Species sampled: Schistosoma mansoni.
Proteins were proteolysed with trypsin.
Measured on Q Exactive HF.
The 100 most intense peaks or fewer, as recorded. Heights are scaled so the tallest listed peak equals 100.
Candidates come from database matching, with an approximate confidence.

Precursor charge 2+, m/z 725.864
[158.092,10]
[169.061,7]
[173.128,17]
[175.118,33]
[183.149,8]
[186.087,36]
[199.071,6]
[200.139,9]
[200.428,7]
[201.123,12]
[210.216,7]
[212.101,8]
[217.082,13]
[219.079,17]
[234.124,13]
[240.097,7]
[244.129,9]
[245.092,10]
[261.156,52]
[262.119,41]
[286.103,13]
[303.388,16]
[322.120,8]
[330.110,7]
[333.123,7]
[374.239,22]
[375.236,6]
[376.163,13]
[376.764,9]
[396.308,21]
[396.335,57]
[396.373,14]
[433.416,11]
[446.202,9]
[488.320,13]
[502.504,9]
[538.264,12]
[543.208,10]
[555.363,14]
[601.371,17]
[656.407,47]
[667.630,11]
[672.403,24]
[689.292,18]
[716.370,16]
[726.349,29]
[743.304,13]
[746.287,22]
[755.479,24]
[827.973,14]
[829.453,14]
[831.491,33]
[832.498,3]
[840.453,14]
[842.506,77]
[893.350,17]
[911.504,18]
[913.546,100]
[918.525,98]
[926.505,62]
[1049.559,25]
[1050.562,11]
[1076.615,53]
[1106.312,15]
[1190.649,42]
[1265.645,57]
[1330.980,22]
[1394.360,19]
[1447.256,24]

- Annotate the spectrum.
  175.118 y1 | 375.236 y3 | 488.320 y4 | 831.491 y7 | 918.525 y8 | 1049.559 y9 | 1265.645 y11 | 186.087 b2 | 169.061 b2-NH3 | 158.092 a2 | 832.498 y7 13C | 1050.562 y9 13C

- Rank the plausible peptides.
  * GQDTMSTIELSLR 0.99
Another precursor seems to contribute: AM[Oxidation]NLENAASESIQQANLLNK (3+, m/z 725.70): 219.079 b2 | 261.156 y2 | 333.123 b3 | 374.239 y3 | 446.202 b4 | 672.403 y6 | 689.292 b6